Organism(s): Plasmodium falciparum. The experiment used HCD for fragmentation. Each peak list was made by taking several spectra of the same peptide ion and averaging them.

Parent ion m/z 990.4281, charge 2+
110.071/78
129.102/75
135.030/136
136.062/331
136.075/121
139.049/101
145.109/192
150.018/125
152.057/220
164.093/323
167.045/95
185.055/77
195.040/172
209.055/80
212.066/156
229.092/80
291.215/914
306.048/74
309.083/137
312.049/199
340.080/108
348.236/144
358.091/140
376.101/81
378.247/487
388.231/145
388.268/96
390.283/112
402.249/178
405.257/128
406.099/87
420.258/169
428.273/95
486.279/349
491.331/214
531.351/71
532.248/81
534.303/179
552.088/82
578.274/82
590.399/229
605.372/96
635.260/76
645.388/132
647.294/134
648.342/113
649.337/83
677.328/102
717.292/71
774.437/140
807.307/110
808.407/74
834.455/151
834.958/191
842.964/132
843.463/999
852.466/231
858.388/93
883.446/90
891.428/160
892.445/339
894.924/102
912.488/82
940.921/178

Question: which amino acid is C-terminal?
Lysine, written K.

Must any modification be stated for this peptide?
Yes; an iTRAQ 4-plex tag on the N-terminus, an iTRAQ 4-plex tag on K2, phosphorylation on S5, phosphorylation on S6, phosphorylation on S7 and an iTRAQ 4-plex tag on K12.

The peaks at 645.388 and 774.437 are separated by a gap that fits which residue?
For a gap of 129.049, the match is glutamate (E), with residue mass 129.043.

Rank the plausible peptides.
[iTRAQ4plex]-NK[iTRAQ4plex]NES[Phospho]S[Phospho]S[Phospho]DVLSK[iTRAQ4plex], 0.99

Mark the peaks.
intact tag (145.109), y1 (291.215), y2 (378.247), y3 (491.331), b2 (531.351), y4 (590.399), b3 (645.388), b4 (774.437), b5-98 (843.463)

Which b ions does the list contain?
b2, b3 and b4.

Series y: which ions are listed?
y1, y2, y3 and y4.

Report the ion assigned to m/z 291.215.
m/z 291.215 is y1: the last residue (K), charge 1+.